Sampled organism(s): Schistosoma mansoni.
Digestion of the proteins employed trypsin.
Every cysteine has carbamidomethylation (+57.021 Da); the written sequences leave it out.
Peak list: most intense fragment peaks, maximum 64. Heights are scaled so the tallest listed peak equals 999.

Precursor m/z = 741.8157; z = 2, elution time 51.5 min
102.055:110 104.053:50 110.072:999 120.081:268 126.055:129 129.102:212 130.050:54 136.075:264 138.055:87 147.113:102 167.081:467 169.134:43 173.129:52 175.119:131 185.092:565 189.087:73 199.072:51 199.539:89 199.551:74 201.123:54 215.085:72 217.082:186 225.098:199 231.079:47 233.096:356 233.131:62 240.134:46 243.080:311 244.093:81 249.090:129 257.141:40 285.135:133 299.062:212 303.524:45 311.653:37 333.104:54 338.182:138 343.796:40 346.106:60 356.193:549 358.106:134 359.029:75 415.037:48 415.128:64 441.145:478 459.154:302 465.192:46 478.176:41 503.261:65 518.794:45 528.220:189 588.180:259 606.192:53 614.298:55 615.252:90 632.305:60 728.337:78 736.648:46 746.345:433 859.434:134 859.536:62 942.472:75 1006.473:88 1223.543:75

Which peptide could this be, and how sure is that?
EMDTM(ox)INEFHSI, near certain

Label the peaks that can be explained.
imm(H) at 110.072, y3 at 356.193, y6 at 746.345, a2 at 233.096, b2-18 at 243.080, b4-18 at 459.154, imm(F) at 120.081, internal HS at 225.098, internal NEFH at 528.220, internal DT at 217.082, y3-18 at 338.182, b3-18 at 358.106, y7 at 859.434, internal FH at 285.135, internal TM(ox) at 249.090, a1 at 102.055, y8 at 1006.473, internal NE at 244.093, y6-18 at 728.337, y8-64 at 942.472, internal DT-28 at 189.087, y4 at 503.261, y5 at 632.305, y5-18 at 614.298, y2-18 at 201.123, b5-18 at 606.192, internal DT-18 at 199.072, imm(M) at 104.053, internal TM(ox)-18 at 231.079, internal FH-28 at 257.141

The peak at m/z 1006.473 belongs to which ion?
Peak m/z 1006.473 -> y8: the last 8 residues (MINEFHSI), charge 1+.

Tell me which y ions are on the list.
y3, y4, y5, y6, y7 and y8.

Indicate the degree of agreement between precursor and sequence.
We calculate m/z 741.8156, so the error is +0.1 ppm.

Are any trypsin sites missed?
No site was missed.